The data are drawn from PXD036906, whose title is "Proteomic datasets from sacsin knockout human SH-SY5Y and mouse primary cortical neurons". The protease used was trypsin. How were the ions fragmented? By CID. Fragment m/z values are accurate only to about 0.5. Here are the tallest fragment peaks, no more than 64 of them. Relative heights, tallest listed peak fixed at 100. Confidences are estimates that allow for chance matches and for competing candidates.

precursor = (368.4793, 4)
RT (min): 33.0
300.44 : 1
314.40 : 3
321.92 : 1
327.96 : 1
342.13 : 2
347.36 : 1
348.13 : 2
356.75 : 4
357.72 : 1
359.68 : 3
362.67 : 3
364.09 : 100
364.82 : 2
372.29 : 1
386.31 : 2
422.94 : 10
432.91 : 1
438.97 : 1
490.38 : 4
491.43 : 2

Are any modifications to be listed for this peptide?
Yes, it carries a TMT 6/10/11-plex tag on the N-terminus and a TMT 6/10/11-plex tag on K5.

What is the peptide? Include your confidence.
(tmt)-FIHTK(tmt)PNR - 95%

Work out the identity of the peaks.
y3+ = 386.31, y5++ = 422.94, b2+ = 490.38, b3++ = 314.40, prec-H2O++++ = 364.09, b2+ iso1 = 491.43

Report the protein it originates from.
Neuroligin-1 (Nlgn1, Q99K10), residues 582 to 589; number of other genes with the same peptide: 1.

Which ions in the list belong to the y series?
y3 and y5.

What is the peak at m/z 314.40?
The annotation at m/z 314.40 is b3++, which stands for the first 3 residues (FIH), charge 2+.